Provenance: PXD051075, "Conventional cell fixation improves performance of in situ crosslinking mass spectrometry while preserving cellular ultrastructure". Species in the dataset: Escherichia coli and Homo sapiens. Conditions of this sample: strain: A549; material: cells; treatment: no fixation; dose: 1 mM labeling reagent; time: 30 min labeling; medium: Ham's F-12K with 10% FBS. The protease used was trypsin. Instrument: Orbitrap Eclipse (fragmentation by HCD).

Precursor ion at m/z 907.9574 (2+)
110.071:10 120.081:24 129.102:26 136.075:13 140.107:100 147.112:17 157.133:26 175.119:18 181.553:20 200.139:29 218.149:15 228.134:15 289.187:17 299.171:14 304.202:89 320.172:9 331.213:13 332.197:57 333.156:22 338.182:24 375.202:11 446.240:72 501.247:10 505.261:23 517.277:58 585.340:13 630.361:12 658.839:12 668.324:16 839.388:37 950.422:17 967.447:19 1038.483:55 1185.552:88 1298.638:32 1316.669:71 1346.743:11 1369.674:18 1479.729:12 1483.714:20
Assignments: 147.11 (y1); 218.15 (y2); 289.19 (y3); 505.26 (y5); 668.32 (y6); 839.39 (y8); 967.45 (y9); 1038.48 (y10); 1185.55 (y11); 1298.64 (y12); 1369.67 (y13); 1483.71 (y14); 332.20 (b2); 446.24 (b3); 517.28 (b4); 630.36 (b5); 129.10 (y1-18); 200.14 (y2-18); 950.42 (y9-17); 157.13 (a1); 304.20 (a2); 299.17 (int. NAL); 333.16 (int. FNA); 120.08 (imm. F); 136.08 (imm. Y)
Call: K[Propionyl]FNALFAQGNYSEAAK
Reliability: 90%
PTMs: propionylation on K1
Chemical formula: C83H123N21O25
Monoisotopic mass: 1813.8999 Da
Intensity explained: 70%
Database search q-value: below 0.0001
From protein: Clathrin heavy chain 1 (CLTC, Q00610)
Organism: Homo sapiens
Precursor neutral mass: 1813.900 Da
Order not fixed by the main ion series: K1-F2, G9-N10, S12-E13